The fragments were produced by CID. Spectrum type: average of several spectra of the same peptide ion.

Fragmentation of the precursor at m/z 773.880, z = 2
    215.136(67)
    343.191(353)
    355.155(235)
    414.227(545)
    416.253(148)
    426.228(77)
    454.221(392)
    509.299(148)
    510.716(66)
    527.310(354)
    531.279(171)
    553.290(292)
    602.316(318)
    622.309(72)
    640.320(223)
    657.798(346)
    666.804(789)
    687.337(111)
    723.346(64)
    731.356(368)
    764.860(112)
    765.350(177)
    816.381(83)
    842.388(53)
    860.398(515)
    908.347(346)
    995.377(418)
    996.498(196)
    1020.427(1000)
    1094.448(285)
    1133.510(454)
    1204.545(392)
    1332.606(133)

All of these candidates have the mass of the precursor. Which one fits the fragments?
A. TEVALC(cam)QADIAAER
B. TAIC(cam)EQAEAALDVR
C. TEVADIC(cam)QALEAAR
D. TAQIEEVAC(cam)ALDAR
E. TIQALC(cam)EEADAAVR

TIQALC(cam)EEADAAVR, labeled E. Matched b and y ion counts: 1 for A, 1 for B, 1 for C, 3 for D and 18 for E.

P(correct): 99%
Marked peaks: b2 = 215.136; b3 = 343.191; b4 = 414.227; y4 = 416.253; b5-H2O = 509.299; y9^2+ = 510.716; b5 = 527.310; y5 = 531.279; y6 = 602.316; y12-H2O^2+ = 657.798; y12^2+ = 666.804; b6 = 687.337; y13^2+ = 723.346; y7 = 731.356; p-H2O^2+ = 764.860; p-NH3^2+ = 765.350; b7 = 816.381; y8-H2O = 842.388; y8 = 860.398; y9 = 1020.427; y10 = 1133.510; y11 = 1204.545; y12 = 1332.606